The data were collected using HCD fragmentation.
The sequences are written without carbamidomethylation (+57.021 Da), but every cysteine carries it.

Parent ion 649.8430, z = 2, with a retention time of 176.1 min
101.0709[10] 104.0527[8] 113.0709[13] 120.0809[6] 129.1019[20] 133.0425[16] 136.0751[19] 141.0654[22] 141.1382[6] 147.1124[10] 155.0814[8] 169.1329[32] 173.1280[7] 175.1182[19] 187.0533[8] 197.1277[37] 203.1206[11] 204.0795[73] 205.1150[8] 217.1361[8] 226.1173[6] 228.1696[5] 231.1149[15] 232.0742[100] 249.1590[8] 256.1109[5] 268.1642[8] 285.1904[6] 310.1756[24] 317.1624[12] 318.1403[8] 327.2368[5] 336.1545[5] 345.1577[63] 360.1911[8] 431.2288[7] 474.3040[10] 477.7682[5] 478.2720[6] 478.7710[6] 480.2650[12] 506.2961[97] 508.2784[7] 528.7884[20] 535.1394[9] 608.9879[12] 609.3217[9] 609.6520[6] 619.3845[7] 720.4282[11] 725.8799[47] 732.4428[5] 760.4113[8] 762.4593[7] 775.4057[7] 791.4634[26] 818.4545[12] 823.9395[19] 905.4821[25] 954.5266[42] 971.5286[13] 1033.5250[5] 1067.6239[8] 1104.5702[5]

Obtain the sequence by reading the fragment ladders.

In neutral form, the 2+ precursor at m/z 649.8430 has a mass of 1297.671 Da.

y series read C-terminus first; origin at water plus a proton (19.018):
y1 147.1124: +128.0946 = K
y2 310.1756: +163.0632 = Y
y4 506.2961: +196.1205 = a gap (could be P + V, in either order)
y5 619.3845: +113.0884 = L/I
y6 720.4282: +101.0437 = T
y7 791.4634: +71.0352 = A
y8 954.5266: +163.0632 = Y
Step from the final y ion to the whole peptide (MH+): 344.15 = a gap, not read here

The b series is read from the N-terminus and starts from a proton (1.007):
b2 232.0742: +231.0669 = a gap (could be A + C(+57.02), in either order)
b3 345.1577: +113.0835 = L/I

Together the steps give [231.0669 Da]LYATL[196.1205 Da]YK, with each open stretch written as its mass. L = Leu or Ile.

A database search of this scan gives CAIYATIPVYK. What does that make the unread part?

The gap of 231.0669 is C[+57.0215]A, calculated 231.068.
The gap of 196.1205 is PV, calculated 196.121.
Peptide mass: 1297.674 Da (calculated).

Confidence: confident, 99%
Labelled peaks: 129.1019 [y1-H2O], 133.0425 [a1], 136.0751 [Y immonium], 147.1124 [y1], 169.1329 [int PV-CO], 197.1277 [int PV], 204.0795 [a2], 232.0742 [b2], 310.1756 [y2], 317.1624 [a3], 336.1545 [int YAT], 345.1577 [b3], 360.1911 [int PVY], 477.7682 [y8++], 478.2720 [y8++ M+1], 478.7710 [y8++ M+2], 506.2961 [y4], 619.3845 [y5], 720.4282 [y6], 791.4634 [y7], 954.5266 [y8]